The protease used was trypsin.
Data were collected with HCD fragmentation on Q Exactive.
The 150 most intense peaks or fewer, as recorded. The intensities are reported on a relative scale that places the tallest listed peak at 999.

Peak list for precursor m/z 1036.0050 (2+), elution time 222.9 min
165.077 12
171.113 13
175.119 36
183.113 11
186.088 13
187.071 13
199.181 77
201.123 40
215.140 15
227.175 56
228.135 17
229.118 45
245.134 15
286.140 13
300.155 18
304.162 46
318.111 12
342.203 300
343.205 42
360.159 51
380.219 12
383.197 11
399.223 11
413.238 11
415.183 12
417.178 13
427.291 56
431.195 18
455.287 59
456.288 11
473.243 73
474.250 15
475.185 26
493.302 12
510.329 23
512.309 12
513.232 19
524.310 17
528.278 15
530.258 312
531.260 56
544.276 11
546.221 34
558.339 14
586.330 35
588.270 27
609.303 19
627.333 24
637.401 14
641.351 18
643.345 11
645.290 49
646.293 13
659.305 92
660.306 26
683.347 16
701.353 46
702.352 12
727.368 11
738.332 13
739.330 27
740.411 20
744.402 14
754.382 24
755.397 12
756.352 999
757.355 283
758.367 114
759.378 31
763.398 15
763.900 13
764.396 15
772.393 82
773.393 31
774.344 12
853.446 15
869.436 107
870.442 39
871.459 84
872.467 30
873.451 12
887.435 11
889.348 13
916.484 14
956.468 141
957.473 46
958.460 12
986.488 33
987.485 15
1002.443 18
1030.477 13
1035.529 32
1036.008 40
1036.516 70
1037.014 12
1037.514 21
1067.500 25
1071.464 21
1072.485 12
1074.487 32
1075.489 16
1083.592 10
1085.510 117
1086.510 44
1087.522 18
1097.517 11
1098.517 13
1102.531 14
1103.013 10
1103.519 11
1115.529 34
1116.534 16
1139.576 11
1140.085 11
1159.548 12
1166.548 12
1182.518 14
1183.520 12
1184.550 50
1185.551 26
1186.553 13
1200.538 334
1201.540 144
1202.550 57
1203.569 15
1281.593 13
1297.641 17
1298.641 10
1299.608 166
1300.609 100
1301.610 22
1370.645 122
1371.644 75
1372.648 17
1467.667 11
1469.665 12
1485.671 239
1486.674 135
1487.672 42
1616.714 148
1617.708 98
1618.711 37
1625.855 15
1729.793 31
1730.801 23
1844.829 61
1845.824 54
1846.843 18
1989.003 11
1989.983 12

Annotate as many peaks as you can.
y2+ 304.162, y4+ 530.258, y5+ 659.305, y6+ 756.352, y7+ 869.436, y8+ 956.468, y9+ 1085.510, y10+ 1200.538, y11+ 1299.608, y12+ 1370.645, y13+ 1485.671, y14+ 1616.714, y15+ 1729.793, y16+ 1844.829, b2+ 227.175, b3+ 342.203, b4+ 455.287, b5+ 586.330, b6+ 701.353, b7+ 772.393, b8+ 871.459, b9+ 986.488, b10+ 1115.529, y4-NH3+ 513.232, y6-NH3+ 739.330, y9-H2O+ 1067.500, y10-H2O+ 1182.518, y11-H2O+ 1281.593, y13-H2O+ 1467.667, b6-H2O+ 683.347, b7-H2O+ 754.382, b8-H2O+ 853.446, b10-H2O+ 1097.517, b11-H2O+ 1184.550, b12-H2O+ 1297.641, a2+ 199.181, a4+ 427.291, AV internal 171.113, SI-H2O internal 183.113, DA internal 187.071, SI internal 201.123, LD internal 229.118, LM internal 245.134, DAV internal 286.140, MDA internal 318.111, DLM internal 360.159, AVDE internal 415.183, MDAV internal 417.178, LMDA internal 431.195, LDLM internal 473.243, DLMD internal 475.185, PEPER internal 609.303, b3+ 13C 343.205, b4+ 13C 456.288, LDLM internal 13C 474.250, y4+ 13C 531.260, y5+ 13C 660.306, b6+ 13C 702.352, y6+ 13C 757.355, b7+ 13C 773.393, y7+ 13C 870.442, b8+ 13C 872.467, y8+ 13C 957.473, b9+ 13C 987.485, y9+ 13C 1086.510, y9+ 13C2 1087.522, b10-H2O+ 13C 1098.517, b10+ 13C 1116.534, y10-H2O+ 13C 1183.520, b11-H2O+ 13C 1185.551, b11-H2O+ 13C2 1186.553, y10+ 13C 1201.540, y10+ 13C2 1202.550, b12-H2O+ 13C 1298.641, y11+ 13C 1300.609, y11+ 13C2 1301.610, y12+ 13C 1371.644, y12+ 13C2 1372.648, y13+ 13C 1486.674, y13+ 13C2 1487.672, y14+ 13C 1617.708, y14+ 13C2 1618.711, y15+ 13C 1730.801, y16+ 13C 1845.824, y16+ 13C2 1846.843

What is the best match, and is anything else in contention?
ILDLMDAVDESIPEPERE 0.99

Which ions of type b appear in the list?
b2, b3, b4, b5, b6, b7, b8, b9 and b10.

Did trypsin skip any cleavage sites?
Uncut after R17; total 1.